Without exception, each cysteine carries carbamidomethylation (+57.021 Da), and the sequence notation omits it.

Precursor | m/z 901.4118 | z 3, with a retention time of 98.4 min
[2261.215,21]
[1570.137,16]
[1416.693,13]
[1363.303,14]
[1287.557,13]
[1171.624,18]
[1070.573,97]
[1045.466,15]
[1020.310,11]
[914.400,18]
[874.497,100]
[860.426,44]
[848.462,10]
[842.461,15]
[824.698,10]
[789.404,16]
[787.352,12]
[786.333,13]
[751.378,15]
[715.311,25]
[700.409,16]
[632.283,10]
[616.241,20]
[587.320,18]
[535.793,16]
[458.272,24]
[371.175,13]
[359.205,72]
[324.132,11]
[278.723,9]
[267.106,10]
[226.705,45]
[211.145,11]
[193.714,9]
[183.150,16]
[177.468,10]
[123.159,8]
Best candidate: AHDYEVAQMGNADETPICLEVPSR
Reliability: 0.99
Other contenders: n/a
Elemental formula: C113H176N32O41S2 | Calculated mass: 2701.2112 Da | Error: +0.9 ppm | Intensity explained: 57% | Bond coverage: 14 of 23 | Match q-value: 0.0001 | Protein: Pogo transposable element with KRAB domain (POGK, Q9P215) | Location: 352-375 | Order not fixed by the main ion series: A1-D3, Y4-E5, G10-A12, D13-E14, P16-I17, P22-R24
Fragment matches:
359.205 → y3
458.272 → y4
587.320 → y5
700.409 → y6
860.426 → y7
1070.573 → y9
535.793 → y9++
1171.624 → y10
324.132 → b3
616.241 → b5
715.311 → b6
786.333 → b7
914.400 → b8
1045.466 → b9
1287.557 → b12
183.150 → internal PI-CO
211.145 → internal PI
371.175 → internal PIC

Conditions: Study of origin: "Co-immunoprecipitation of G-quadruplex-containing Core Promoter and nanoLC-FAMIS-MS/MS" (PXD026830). organism=Homo sapiens. Recorded for this sample: strain: HEK293T; material: nuclear extract; extract: pull-down with biotinylated G4-containing core promoter DNA; treatment: vehicle (DMSO). For digestion, trypsin was used. Measured on Orbitrap Exploris 480 (HCD).